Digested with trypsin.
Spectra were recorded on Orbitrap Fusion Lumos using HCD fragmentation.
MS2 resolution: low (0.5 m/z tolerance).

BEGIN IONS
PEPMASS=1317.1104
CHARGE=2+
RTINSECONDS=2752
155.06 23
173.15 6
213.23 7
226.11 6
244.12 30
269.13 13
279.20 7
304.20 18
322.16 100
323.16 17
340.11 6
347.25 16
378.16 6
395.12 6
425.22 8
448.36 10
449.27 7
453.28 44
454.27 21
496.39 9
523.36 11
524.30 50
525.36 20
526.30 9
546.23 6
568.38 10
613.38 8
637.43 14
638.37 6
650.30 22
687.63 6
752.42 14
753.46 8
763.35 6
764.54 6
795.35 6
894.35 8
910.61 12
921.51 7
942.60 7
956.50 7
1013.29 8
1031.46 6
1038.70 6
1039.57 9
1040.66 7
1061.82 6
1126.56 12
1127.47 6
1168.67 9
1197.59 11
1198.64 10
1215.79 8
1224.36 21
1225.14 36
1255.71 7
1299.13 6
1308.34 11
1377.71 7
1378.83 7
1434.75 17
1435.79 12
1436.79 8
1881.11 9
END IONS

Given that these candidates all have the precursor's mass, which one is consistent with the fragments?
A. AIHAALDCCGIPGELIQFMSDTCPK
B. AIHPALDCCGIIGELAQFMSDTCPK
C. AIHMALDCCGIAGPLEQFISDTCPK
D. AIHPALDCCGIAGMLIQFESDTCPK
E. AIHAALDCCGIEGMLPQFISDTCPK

C

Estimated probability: 0.99
Assignments: y2-H2O = 226.11 | y2 = 244.12 | b3-H2O = 304.20 | b3 = 322.16 | y3 = 347.25 | a4 = 425.22 | y4 = 448.36 | b4 = 453.28 | a5 = 496.39 | b5 = 524.30 | b5 M+1 = 525.36 | y5-NH3 = 546.23 | b6 = 637.43 | b6 M+1 = 638.37 | y6 = 650.30 | b7 = 752.42 | y7 = 763.35 | y8 = 910.61 | y9 = 1038.70 | y23++ = 1225.14 | precursor-H2O++ = 1308.34 | y12 = 1377.71 | y12 M+1 = 1378.83 | y13 = 1434.75 | y13 M+1 = 1435.79